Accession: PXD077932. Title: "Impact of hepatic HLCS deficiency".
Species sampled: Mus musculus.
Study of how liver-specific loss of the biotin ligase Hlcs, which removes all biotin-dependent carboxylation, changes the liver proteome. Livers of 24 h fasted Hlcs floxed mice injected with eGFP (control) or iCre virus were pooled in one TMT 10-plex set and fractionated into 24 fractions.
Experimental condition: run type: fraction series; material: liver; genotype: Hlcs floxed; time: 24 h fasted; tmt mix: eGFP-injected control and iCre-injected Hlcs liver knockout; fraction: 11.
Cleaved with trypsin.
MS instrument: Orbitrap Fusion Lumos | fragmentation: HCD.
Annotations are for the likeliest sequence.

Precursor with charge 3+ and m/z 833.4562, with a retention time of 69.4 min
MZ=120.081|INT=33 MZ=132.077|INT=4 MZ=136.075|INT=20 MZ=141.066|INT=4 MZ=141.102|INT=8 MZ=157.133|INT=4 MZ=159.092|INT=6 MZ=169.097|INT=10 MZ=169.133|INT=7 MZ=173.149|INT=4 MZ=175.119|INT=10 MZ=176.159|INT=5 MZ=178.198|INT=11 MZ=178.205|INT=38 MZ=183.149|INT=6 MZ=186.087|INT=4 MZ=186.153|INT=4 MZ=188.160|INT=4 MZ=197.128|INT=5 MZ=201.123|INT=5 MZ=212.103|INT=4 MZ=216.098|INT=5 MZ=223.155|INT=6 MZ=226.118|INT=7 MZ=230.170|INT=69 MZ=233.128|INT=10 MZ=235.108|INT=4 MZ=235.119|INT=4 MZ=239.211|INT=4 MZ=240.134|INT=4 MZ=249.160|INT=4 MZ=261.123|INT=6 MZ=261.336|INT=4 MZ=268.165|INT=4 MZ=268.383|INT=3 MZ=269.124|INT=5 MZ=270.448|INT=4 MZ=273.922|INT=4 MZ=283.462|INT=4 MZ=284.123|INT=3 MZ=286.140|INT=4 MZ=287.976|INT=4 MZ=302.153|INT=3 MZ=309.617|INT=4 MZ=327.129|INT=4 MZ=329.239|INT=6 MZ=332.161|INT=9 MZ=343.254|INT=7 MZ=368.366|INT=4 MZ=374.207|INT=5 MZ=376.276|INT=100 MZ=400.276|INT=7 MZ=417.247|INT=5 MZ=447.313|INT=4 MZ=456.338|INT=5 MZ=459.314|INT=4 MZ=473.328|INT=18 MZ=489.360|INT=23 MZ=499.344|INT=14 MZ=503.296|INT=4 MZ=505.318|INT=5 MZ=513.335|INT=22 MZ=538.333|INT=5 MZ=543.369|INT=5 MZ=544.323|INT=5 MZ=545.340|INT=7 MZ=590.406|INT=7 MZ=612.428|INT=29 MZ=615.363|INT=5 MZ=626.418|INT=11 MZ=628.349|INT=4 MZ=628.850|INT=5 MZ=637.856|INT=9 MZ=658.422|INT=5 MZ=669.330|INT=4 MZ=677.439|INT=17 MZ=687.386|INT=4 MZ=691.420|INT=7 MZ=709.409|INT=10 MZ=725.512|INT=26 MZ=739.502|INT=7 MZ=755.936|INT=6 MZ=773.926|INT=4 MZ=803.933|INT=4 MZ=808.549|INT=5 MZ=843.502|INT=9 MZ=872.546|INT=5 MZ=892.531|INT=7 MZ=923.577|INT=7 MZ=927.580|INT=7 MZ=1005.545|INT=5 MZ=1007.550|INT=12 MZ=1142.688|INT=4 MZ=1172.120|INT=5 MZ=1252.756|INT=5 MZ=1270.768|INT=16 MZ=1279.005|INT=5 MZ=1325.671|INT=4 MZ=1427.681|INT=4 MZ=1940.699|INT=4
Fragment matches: y1 +K(tmt) (376.276); y2 +I (489.360); y3 +T (590.406); y4 +S (677.439); y6 +SQ (892.531); y7 +D (1007.550); b1 +(tmt)-V (329.239); b2 +A (400.276); b3 +V (499.344); b4 +L (612.428); b5 +L (725.512); b6 +M(ox) (872.546); b6-CH4SO (808.549); b7-CH4SO (923.577); Imm-F (120.081); whole tag (230.170)
Call: (tmt)-VAVLLM(ox)DTQGAFDSQSTIK(tmt)
Assignment confidence: 99%
Modified residues: a TMT 6/10/11-plex tag on the N-terminus, oxidation on M6 and a TMT 6/10/11-plex tag on K19
Formula: C104[13C]8H186N24[15N]2O35S
Mass error: -1.4 ppm
Matched intensity: 41%
Bond coverage: 12 of 18
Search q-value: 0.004
Taxon: Mus musculus
Observed mass: 2497.347 Da
Residues whose order the peaks leave open: D7-F12, S14-Q15